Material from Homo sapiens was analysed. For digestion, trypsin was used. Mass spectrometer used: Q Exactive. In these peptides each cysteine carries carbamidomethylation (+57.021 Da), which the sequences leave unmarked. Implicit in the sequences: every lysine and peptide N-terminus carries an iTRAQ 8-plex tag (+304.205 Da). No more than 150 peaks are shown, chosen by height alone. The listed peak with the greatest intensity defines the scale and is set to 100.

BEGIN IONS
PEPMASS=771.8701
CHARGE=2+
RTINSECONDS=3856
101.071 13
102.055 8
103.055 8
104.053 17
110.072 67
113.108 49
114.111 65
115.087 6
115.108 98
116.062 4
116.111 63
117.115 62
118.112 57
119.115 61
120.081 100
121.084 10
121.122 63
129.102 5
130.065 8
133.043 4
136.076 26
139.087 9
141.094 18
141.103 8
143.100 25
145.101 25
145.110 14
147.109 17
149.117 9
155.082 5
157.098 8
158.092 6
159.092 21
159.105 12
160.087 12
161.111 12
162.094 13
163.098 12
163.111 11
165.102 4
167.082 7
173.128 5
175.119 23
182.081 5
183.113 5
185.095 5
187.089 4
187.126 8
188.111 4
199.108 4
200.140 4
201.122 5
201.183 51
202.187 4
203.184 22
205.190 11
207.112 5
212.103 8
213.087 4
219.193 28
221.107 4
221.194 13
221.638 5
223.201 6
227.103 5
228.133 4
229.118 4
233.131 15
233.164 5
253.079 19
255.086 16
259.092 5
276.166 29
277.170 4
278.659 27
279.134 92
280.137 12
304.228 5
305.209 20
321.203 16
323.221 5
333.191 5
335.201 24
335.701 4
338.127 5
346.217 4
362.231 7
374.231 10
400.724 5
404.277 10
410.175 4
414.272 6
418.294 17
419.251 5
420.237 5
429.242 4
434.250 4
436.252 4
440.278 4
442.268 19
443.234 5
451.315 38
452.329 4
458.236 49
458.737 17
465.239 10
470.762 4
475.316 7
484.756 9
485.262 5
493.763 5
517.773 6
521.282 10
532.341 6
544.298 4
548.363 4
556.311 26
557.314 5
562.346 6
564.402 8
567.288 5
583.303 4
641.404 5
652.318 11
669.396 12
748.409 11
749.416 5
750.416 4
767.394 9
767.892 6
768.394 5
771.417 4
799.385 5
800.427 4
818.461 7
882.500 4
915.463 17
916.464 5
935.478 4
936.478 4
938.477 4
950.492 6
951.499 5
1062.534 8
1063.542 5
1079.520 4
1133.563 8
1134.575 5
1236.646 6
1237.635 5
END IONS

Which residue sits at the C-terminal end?
Y, tyrosine.

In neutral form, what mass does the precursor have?
The value is 1541.726 Da, the product of (m/z − 1.00728) and 2.

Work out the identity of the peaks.
104.053 (imm M), 110.072 (imm H), 113.108 (tag reporter), 114.111 (tag reporter), 115.108 (tag reporter), 116.111 (tag reporter), 117.115 (tag reporter), 118.112 (tag reporter), 119.115 (tag reporter), 121.122 (tag reporter), 136.076 (imm Y), 182.081 (y1), 279.134 (y2), 280.137 (y2 13C), 305.209 (tag ion), 410.175 (y3), 414.272 (a1), 442.268 (b1), 458.236 (b5++), 458.737 (b5++ 13C), 556.311 (b2), 557.314 (b2 13C), 567.288 (b7++), 641.404 (a3), 669.396 (b3), 800.427 (b4), 915.463 (b5), 916.464 (b5 13C), 1062.534 (b6), 1063.542 (b6 13C), 1133.563 (b7), 1134.575 (b7 13C)

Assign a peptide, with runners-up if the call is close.
* HNIMDFAMPY: 0.99

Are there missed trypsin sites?
Zero.

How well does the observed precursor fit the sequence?
m/z calculated: 771.8730. Resulting error: -3.7 ppm.

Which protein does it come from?
Clathrin heavy chain 1 (CLTC, Q00610), residues 1589 to 1598.